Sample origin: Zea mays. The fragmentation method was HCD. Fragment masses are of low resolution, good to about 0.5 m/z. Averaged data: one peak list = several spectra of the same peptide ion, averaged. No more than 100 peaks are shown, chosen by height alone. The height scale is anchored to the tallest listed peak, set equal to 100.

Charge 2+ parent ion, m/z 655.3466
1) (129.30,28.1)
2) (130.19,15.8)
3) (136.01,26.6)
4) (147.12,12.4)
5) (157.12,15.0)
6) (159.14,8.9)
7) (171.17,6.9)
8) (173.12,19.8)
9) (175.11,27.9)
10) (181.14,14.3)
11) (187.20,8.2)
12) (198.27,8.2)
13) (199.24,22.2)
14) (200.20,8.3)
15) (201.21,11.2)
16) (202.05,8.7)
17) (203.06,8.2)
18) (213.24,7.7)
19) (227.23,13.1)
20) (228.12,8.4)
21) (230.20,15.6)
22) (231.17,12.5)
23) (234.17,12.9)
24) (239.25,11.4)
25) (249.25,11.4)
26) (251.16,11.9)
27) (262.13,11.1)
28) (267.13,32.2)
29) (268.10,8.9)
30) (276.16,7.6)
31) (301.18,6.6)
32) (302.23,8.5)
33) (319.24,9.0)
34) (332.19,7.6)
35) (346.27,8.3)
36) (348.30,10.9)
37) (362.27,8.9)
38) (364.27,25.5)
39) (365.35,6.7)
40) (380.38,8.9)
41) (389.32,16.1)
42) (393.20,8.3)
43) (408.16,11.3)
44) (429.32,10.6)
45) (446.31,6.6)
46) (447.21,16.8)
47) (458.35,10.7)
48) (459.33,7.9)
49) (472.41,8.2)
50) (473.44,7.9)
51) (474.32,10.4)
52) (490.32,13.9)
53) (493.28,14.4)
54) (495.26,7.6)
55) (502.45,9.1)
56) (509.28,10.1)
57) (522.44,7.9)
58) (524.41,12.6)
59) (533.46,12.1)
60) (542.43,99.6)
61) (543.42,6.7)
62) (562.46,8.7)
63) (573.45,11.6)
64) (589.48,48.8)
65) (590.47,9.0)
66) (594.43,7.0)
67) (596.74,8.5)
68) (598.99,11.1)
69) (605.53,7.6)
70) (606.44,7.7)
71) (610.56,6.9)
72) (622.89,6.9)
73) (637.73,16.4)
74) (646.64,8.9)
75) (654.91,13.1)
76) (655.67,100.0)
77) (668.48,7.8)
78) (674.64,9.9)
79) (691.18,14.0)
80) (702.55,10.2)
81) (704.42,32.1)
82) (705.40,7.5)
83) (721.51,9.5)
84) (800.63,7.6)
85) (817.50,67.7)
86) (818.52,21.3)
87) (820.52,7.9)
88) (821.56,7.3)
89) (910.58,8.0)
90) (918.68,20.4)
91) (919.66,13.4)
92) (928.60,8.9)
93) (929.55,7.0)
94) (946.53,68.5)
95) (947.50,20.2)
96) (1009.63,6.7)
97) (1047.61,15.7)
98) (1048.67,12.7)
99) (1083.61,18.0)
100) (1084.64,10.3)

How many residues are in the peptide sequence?
It has 11 residues.

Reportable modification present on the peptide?
No, nothing to report.

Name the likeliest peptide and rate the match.
LLHELDVSNNR
Estimated probability: 99%
Alternatives: -

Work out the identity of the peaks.
y1 175.11; a2 199.24; b2 227.23; b3-H2O 346.27; b3 364.27; b3 iso1 365.35; y4 490.32; b4 493.28; y9²⁺ 542.43; y5 589.48; y5 iso1 590.47; y10²⁺ 598.99; b5 606.44; p-H2O²⁺ 646.64; y6 704.42; y6 iso1 705.40; b6 721.51; y7 817.50; y7 iso1 818.52; b7 820.52; y8 946.53; y8 iso1 947.50; y9 1083.61; y9 iso1 1084.64

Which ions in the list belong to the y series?
y1, y4, y5, y6, y7, y8, y9 and y10.

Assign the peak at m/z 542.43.
The ion at m/z 542.43 is y9²⁺, corresponding to the last 9 residues (HELDVSNNR), charge 2+.

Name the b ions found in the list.
b2, b3, b4, b5, b6 and b7.